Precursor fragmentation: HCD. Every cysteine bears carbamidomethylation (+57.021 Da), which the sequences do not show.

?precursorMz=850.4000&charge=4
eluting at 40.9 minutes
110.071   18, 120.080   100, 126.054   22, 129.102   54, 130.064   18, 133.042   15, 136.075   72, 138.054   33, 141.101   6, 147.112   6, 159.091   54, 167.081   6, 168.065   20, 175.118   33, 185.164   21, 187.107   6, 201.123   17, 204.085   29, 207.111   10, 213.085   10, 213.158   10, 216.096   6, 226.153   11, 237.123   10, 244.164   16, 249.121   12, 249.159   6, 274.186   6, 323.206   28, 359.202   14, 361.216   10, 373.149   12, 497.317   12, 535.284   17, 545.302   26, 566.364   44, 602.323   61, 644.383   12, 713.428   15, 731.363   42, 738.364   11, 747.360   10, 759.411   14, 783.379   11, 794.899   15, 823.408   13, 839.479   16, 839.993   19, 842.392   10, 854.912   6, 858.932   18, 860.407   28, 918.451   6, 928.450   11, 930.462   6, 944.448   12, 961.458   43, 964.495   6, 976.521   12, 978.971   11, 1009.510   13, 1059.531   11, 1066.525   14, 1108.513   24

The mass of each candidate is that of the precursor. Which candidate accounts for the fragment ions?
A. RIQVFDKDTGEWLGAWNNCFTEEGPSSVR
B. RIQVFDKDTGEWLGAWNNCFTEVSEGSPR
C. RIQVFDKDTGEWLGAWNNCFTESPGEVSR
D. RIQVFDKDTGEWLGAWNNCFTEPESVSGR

A, i.e. RIQVFDKDTGEWLGAWNNCFTEEGPSSVR. Compare the matched b and y ions: 17 for A, 14 for B, 14 for C and 13 for D.

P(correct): 0.99
Peak assignments: 120.08 -> imm F, 133.04 -> imm C(cam), 159.09 -> imm W, 175.12 -> y1, 187.11 -> int SV, 249.12 -> int FT, 249.16 -> b4^2+, 274.19 -> y2, 361.22 -> y3, 373.15 -> int GEW, 497.32 -> b4, 545.30 -> y5, 602.32 -> y6, 644.38 -> b5, 731.36 -> y7, 738.36 -> b12^2+, 759.41 -> b6, 794.90 -> b13^2+, 823.41 -> b14^2+, 842.39 -> y8-H2O, 858.93 -> b15^2+, 860.41 -> y8, 961.46 -> y9, 1108.51 -> y10